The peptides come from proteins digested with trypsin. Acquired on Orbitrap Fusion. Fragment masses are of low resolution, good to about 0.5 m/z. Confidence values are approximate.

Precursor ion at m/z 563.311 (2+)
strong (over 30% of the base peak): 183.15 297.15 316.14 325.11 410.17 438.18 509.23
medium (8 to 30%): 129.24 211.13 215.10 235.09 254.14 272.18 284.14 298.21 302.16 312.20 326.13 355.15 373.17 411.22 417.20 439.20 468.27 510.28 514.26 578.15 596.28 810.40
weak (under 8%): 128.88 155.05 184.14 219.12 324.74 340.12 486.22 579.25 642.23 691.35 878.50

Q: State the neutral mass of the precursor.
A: First m/z − 1.00728, then × 2: 1124.607 Da.

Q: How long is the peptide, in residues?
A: Peptide length = 12 residues.

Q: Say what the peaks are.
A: 219.12 = y2, 316.14 = y3, 417.20 = y4, 325.11 = b4, 438.18 = b5, 509.23 = b6, 596.28 = b7, 810.40 = b9, 691.35 = b8-H2O, 297.15 = a4, 410.17 = a5, 439.20 = b5 isotope, 510.28 = b6 isotope

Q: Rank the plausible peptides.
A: (-17.03)-QGGVIASITPIS
Assignment confidence: 99%

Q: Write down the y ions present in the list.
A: y2, y3 and y4.

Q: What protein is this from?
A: Phycobilisome linker polypeptide (Tery_4104, Q10XB2), residues 278 to 289.

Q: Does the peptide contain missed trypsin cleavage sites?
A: Count: 0.